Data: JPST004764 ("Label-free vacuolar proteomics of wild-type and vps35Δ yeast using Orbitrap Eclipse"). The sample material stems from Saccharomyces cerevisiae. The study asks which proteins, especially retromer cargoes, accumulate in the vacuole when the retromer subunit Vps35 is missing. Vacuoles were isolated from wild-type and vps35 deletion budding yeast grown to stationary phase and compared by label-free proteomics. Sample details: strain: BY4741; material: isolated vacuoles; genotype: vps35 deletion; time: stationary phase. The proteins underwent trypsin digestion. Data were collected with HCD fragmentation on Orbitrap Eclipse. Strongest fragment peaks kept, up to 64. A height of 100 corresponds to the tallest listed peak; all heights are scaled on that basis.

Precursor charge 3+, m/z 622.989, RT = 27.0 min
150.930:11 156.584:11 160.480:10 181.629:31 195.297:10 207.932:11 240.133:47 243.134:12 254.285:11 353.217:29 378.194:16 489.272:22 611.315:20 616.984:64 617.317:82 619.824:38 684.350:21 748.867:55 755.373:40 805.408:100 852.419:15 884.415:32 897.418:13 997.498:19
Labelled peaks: 805.408 [y13^2]; 617.317 [p-NH3^3]; 616.984 [p-H2O^3]; 748.867 [y12^2]; 240.133 [b2-H2O]; 755.373 [y6]; 619.824 [y10^2]; 884.415 [y7]; 353.217 [b3-H2O]; 489.272 [y4]; 684.350 [y11^2]; 611.315 [y10-NH3^2]; 997.498 [y8]; 378.194 [y6^2]; 243.134 [int LE]
Plausible peptides:
#1 EKLEELQIEHENLSR	99%
Formula: C79H131N23O29
Theoretical neutral mass: 1865.9483 Da
Bonds covered: 8 of 14
Precursor neutral mass: 1865.945 Da